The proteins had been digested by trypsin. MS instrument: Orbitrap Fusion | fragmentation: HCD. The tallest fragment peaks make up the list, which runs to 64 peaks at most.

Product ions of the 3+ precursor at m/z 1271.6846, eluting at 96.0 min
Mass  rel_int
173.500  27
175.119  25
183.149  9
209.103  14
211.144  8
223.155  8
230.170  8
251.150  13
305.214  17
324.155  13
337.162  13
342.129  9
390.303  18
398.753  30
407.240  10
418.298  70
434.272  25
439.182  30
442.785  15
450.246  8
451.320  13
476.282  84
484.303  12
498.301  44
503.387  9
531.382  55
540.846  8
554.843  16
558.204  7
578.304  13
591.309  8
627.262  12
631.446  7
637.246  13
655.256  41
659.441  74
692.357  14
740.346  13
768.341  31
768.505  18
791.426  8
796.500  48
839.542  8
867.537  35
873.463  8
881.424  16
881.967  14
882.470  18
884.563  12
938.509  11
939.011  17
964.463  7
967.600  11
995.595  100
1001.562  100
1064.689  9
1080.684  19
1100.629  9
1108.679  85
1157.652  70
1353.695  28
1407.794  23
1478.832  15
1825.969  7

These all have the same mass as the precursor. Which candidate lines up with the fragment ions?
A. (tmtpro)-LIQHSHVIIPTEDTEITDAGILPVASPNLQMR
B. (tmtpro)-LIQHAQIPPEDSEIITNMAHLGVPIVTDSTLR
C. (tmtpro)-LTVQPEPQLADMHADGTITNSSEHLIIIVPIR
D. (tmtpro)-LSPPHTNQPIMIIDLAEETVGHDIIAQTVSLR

Answer: B ((tmtpro)-LIQHAQIPPEDSEIITNMAHLGVPIVTDSTLR). Ion matches (b and y): 7 for A, 23 for B, 2 for C and 2 for D.

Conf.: 99%
Fragment annotation: b6 at 995.595, y9 at 1001.562, b7 at 1108.679, y4 at 476.282, b3 at 659.441, b1 at 418.298, y11 at 1157.652, b2 at 531.382, b4 at 796.500, b6++ at 498.301, internal PPEDSE at 655.256, b5 at 867.537, b4++ at 398.753, internal PPED at 439.182, b5++ at 434.272, y1 at 175.119, y13 at 1407.794, a7 at 1080.684, b13++ M+1 at 882.470, a1 at 390.303, a4 at 768.505, b14++ M+1 at 939.011, whole tag at 305.214, b7++ at 554.843, y14 at 1478.832, b13++ at 881.967, y6 at 692.357, internal HA at 209.103, internal HL at 251.150, internal QHA at 337.162, internal PPE at 324.155, a6 at 967.600, b14++ at 938.509, internal HLGV at 407.240, y10 at 1100.629, internal IP-CO at 183.149, a2 at 503.387, internal PED at 342.129, a5 at 839.542, y7 at 791.426, internal IP at 211.144, b13-NH3++ at 873.463, internal IQHA at 450.246, y5 at 591.309, internal HL-CO at 223.155, a3 at 631.446, internal PEDSE at 558.204